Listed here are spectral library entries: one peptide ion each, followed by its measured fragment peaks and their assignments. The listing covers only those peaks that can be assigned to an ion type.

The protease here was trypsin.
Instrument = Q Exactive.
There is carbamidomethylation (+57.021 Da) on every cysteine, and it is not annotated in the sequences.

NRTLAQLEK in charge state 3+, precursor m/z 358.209
130.086 55 y1-NH3
147.113 100 y1
258.144 82 y2-H2O
271.151 40 b2
276.155 75 y2
344.203 18 a3
372.198 82 b3
389.238 38 y3
457.288 29 a4
485.283 91 b4
500.270 53 y4-NH3
528.323 9 a5
556.320 33 b5
588.335 27 y5
Estimated confidence: 0.99